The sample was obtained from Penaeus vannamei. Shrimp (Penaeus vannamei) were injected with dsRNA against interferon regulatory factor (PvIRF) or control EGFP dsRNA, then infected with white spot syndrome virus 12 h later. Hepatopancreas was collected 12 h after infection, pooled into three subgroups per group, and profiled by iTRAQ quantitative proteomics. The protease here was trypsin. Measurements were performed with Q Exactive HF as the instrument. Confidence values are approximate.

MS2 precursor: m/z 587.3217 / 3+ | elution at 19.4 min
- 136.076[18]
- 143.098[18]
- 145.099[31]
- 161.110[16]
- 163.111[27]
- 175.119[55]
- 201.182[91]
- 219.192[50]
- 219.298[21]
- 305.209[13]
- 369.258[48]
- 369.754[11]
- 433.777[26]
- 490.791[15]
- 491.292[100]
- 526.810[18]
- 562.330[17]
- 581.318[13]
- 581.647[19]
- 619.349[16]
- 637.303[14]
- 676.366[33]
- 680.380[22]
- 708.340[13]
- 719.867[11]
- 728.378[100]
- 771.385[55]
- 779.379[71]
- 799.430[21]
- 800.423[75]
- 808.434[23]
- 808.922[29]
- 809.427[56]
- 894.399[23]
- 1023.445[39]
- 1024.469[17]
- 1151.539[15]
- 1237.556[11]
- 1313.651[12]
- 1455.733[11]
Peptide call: (itraq8)-K(itraq8)EDAANNYAR (prob. 99%)
Modified residues: an iTRAQ 8-plex tag on the N-terminus and an iTRAQ 8-plex tag on K1
Chemical formula: C61[13C]14H122N22[15N]2O24
Monoisotopic mass: 1758.9474 Da
Mass error: -2.4 ppm
Share of listed intensity explained: 42%
Backbone bonds with an ion: 8 of 9
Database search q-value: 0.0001
Observed mass: 1758.943 Da
Interpreted peaks:
- 175.119: y1 +R
- 637.303: y5
- 708.340: y6 +A
- 779.379: y7 +A
- 894.399: y8 +D
- 1023.445: y9 +E
- 369.258: b1^2 +(itraq8)-K(itraq8)
- 433.777: b2^2 +E
- 491.292: b3^2 +D
- 526.810: b4^2 +A
- 562.330: b5^2 +A
- 619.349: b6^2 +N
- 676.366: b7^2 +N
- 581.318: parent-18^3
- 581.647: parent-17^3
- 136.076: Imm-Y
- 305.209: intact tag